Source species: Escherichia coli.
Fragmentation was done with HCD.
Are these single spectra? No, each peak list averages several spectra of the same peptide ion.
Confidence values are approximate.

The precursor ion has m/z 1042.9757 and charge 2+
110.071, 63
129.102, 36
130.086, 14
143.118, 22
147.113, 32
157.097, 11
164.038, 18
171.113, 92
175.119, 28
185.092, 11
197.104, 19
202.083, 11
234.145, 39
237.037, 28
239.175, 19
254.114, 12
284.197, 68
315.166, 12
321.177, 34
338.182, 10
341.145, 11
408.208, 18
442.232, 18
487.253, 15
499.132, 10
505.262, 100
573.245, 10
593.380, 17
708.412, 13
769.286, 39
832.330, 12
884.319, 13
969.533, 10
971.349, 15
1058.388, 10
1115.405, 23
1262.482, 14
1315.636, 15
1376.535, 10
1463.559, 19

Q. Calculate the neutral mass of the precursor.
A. Result 2083.937 Da; calc: (m/z − 1.00728) × 2.

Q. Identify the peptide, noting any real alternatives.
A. VALLSHSNFGSSDC[+162.0528]PSSSK
Estimated probability: 99%

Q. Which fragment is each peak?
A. y1 +K 147.113 | y2 +S 234.145 | y3 +S 321.177 | y4 +S 408.208 | y5 +P 505.262 | b2 +VA 171.113 | b3 +L 284.197 | b13 1315.636 | y1-H2O 129.102 | y1-NH3 130.086 | y5-H2O 487.253 | a2 143.118 | PS-CO internal 157.097 | PS internal 185.092 | SN internal 202.083 | LSH internal 338.182 | imm. H 110.071

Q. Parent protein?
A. NADP-dependent malic enzyme (maeB, P76558), residues 629 to 647.

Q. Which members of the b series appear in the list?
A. b2, b3 and b13.

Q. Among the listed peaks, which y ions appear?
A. y1, y2, y3, y4 and y5.

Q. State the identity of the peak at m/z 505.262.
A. Ion: y5. m/z: 505.262. Corresponds to the last 5 residues (PSSSK), charge 1+.